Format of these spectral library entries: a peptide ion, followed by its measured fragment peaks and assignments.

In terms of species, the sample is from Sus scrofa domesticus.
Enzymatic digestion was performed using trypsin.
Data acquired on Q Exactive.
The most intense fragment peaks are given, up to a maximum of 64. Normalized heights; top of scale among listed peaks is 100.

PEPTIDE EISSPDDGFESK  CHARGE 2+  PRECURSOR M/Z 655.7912
101.071; I=3
101.542; I=2
102.055; I=8 <a1>
108.444; I=2
110.072; I=4
115.021; I=4
116.070; I=2
120.081; I=8 <immonium F>
129.066; I=8
129.102; I=19 <y1-18>
130.086; I=2 <y1-17>
136.076; I=7
142.032; I=7
142.309; I=2
147.077; I=2
147.113; I=6 <y1>
160.043; I=11
161.027; I=2
163.436; I=7
167.055; I=2
170.117; I=2
171.077; I=2
174.005; I=2
175.119; I=4
176.019; I=3
178.053; I=100
183.112; I=3
192.013; I=2
195.864; I=2
197.128; I=16
201.123; I=3
210.025; I=27
213.086; I=3
215.139; I=39 <a2>
225.123; I=8 <b2-18>
227.101; I=3
233.041; I=3
234.144; I=3 <y2>
243.134; I=7 <b2>
251.051; I=2
294.145; I=3
312.153; I=3 <b3-18>
328.113; I=2 <int. PDD>
345.178; I=3 <y3-18>
361.025; I=4
363.187; I=3 <y3>
447.693; I=9 <y8^2>
456.284; I=2
504.207; I=3
567.275; I=9 <y5>
653.773; I=4
682.299; I=7 <y6>
690.284; I=2
797.328; I=7 <y7>
894.384; I=19 <y8>
895.370; I=8
981.405; I=3 <y9>
1068.442; I=9 <y10>
1226.086; I=2
Estimated probability: 0.99

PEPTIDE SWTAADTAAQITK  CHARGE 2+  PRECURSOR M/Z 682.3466
101.071; I=4 <immonium Q>
102.055; I=6
110.071; I=9
115.050; I=25
120.081; I=11
129.102; I=29 <y1-18>
130.065; I=37
130.086; I=7 <y1-17>
132.081; I=25
136.076; I=12
145.097; I=20 <int. TA-28>
147.113; I=13 <y1>
155.081; I=8 <int. TA-18>
159.077; I=3 <int. AD-28>
159.091; I=16 <immonium W>
171.077; I=3
173.092; I=21 <int. TA>
175.119; I=8
176.020; I=4
178.053; I=7
187.071; I=4 <int. AD>
187.086; I=43
187.144; I=3 <int. IT-28>
200.102; I=10 <int. AQ>
201.122; I=3
215.139; I=7 <int. IT>
226.118; I=7 <int. TAA-18>
229.096; I=4
240.098; I=12
244.129; I=7 <int. TAA>
246.124; I=100 <a2>
248.160; I=25 <y2>
258.108; I=14 <int. AAD>
271.139; I=10 <int. AAQ>
274.118; I=78 <b2>
274.148; I=3
288.118; I=4 <int. ADT>
341.144; I=4
357.154; I=20 <b3-18>
359.155; I=19 <int. TAAD>
361.244; I=14 <y3>
372.184; I=3 <int. TAAQ>
375.166; I=12 <b3>
412.181; I=4
428.190; I=9 <b4-18>
430.192; I=13
472.275; I=8 <y4-17>
487.214; I=6
489.303; I=13 <y4>
501.228; I=4
513.229; I=7
558.249; I=7
560.339; I=16 <y5>
584.265; I=8
631.374; I=15 <y6>
712.316; I=3
730.325; I=8
732.426; I=18 <y7>
847.449; I=28 <y8>
848.441; I=8
918.489; I=33 <y9>
989.525; I=30 <y10>
990.515; I=8
1090.572; I=43 <y11>
Estimated probability: 0.99

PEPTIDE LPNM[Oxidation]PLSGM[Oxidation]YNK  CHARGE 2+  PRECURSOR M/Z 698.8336
101.071; I=11
102.055; I=6
110.072; I=33
120.081; I=32
129.102; I=100 <y1-18>
130.086; I=23 <y1-17>
131.082; I=6
136.076; I=43 <immonium Y>
147.113; I=37 <y1>
155.083; I=6
157.098; I=6
158.093; I=11
163.422; I=6
167.082; I=5
173.093; I=5
175.119; I=34
178.053; I=12
181.061; I=11
183.149; I=22 <a2>
186.124; I=5
195.077; I=5
199.182; I=16
202.120; I=15
209.091; I=5
210.026; I=15
211.145; I=15 <b2>
212.103; I=43
213.089; I=6
223.109; I=7
226.120; I=18
226.155; I=6
230.115; I=11
242.149; I=5
244.130; I=13 <y2-17>
244.166; I=6
261.157; I=16 <y2>
262.086; I=7
295.142; I=5
325.189; I=13 <b3>
329.065; I=91
330.068; I=98
330.103; I=5
359.140; I=27 <int. PNM[Oxidation]>
380.230; I=6
472.224; I=17 <b4>
569.282; I=5 <b5>
578.299; I=5
601.782; I=12
610.296; I=19 <y11-64^2>
642.293; I=7 <y11^2>
651.313; I=15 <y6-64>
655.355; I=14
658.319; I=6
662.043; I=7
679.065; I=11
715.311; I=13 <y6>
745.396; I=5
861.442; I=42
925.443; I=43 <y8>
944.494; I=7
993.494; I=14
1008.487; I=19 <y9-64>
1072.492; I=5 <y9>
1122.511; I=7
Estimated probability: 0.99